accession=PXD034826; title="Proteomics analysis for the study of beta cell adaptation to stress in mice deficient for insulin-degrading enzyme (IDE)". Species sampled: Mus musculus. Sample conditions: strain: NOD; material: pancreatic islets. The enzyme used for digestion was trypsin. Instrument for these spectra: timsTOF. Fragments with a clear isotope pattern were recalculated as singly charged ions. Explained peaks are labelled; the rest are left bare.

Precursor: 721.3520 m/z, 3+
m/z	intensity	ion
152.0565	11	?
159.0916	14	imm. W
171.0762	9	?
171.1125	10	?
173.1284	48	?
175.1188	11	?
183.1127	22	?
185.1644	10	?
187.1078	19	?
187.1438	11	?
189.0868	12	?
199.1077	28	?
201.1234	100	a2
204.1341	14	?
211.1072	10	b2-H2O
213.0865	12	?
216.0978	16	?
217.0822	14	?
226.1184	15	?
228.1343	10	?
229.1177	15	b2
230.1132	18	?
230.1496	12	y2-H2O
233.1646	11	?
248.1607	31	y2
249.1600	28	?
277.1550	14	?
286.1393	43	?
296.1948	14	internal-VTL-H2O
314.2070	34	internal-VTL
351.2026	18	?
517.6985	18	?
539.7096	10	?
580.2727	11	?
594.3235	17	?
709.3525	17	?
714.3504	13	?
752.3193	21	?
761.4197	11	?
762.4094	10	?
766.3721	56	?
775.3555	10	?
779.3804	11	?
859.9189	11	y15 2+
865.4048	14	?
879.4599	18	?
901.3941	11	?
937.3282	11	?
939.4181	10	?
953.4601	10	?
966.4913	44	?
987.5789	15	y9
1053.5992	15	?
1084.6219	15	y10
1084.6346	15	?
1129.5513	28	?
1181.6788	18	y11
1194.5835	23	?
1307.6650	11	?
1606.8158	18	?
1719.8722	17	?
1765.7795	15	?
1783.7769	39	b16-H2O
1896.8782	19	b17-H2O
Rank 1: EVSQPDWTPPPEVTLSLTK with a potassium ion in place of a proton (+37.956 Da); the site is not settled - 40%